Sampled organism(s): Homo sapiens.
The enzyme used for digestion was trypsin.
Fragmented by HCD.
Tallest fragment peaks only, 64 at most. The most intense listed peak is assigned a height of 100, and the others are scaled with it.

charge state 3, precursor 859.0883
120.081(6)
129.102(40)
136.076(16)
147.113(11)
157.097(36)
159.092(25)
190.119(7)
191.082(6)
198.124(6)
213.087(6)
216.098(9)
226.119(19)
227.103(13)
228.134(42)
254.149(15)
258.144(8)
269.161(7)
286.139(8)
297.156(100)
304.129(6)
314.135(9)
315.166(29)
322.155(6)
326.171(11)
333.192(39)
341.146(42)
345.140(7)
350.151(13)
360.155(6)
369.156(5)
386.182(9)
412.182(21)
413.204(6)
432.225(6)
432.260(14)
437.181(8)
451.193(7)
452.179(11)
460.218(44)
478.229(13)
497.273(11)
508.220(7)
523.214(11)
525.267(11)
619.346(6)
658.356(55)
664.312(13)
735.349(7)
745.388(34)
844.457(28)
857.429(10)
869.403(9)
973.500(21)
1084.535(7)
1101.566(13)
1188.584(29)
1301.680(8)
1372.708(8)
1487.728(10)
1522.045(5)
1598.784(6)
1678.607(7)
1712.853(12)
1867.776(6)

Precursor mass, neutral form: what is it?
Neutral mass = 3 × (m/z − 1.00728) = 2574.243 Da.

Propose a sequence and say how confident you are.
1. [Carbamyl]-LASYWAQPQDALSQEVSPEVWK | 99%

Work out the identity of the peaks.
| m/z | ion |
|---|---|
| 129.102 | a1 |
| 136.076 | imm Y |
| 147.113 | y1 |
| 157.097 | b1 |
| 159.092 | imm W |
| 198.124 | int(QP-CO) |
| 216.098 | int(SQ) |
| 226.119 | int(QP) |
| 227.103 | int(PE) |
| 228.134 | b2 |
| 297.156 | b3-H2O |
| 314.135 | int(SPE) |
| 315.166 | b3 |
| 322.155 | int(YW-CO) |
| 326.171 | int(PEV) |
| 333.192 | y2 |
| 341.146 | int(PQD) |
| 345.140 | int(SQE) |
| 350.151 | int(YW) |
| 386.182 | int(WAQ) |
| 412.182 | int(PQDA) |
| 413.204 | int(EVSP) |
| 432.260 | y3 |
| 437.181 | int(SYW) |
| 460.218 | b4-H2O |
| 478.229 | b4 |
| 508.220 | int(ASYW) |
| 525.267 | int(PQDAL) |
| 658.356 | y5 |
| 664.312 | b5 |
| 735.349 | b6 |
| 745.388 | y6 |
| 844.457 | y7 |
| 973.500 | y8 |
| 1084.535 | y9-NH3 |
| 1101.566 | y9 |
| 1188.584 | y10 |
| 1301.680 | y11 |
| 1372.708 | y12 |
| 1487.728 | y13 |
| 1598.784 | y14-NH3 |
| 1712.853 | y15 |

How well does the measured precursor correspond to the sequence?
theoretical_mz=859.0870; error=+1.6 ppm.